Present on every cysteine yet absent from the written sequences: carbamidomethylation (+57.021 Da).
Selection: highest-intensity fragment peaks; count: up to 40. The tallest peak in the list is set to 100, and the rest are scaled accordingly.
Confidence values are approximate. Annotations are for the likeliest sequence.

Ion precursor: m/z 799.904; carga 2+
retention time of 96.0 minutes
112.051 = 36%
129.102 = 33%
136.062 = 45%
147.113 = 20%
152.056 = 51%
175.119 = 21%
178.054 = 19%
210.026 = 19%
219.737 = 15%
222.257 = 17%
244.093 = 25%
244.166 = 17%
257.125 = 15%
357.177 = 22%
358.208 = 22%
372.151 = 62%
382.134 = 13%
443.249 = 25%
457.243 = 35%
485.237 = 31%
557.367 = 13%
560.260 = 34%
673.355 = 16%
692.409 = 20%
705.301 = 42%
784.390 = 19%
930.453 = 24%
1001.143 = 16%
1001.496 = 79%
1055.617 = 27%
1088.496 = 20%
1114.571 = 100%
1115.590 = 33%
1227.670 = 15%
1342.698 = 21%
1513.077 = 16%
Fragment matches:
* 147.11 = y1
* 244.17 = y2
* 358.21 = y3
* 560.26 = y5
* 673.36 = y6
* 930.45 = y8
* 1001.50 = y9
* 1114.57 = y10
* 1227.67 = y11
* 1342.70 = y12
* 257.13 = b3
* 372.15 = b4
* 485.24 = b5
* 129.10 = y1-H2O
* 784.39 = y7-NH3
* 457.24 = a5
* 244.09 = internal-QD
* 357.18 = internal-QDI
Candidate: GAQDIIAEQISDNPK [0.99]
Modifications: none
Elemental formula: C67H111N19O26
Monoisotopic mass: 1597.7948 Da
Bonds covered: 10 of 14
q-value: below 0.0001

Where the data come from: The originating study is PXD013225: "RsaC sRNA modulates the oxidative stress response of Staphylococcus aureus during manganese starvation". The sample was taken from Staphylococcus aureus. Sample conditions: material: cytoplasmic proteins; method: label-free nanoLC-MS/MS. Enzymatic digestion was performed using trypsin.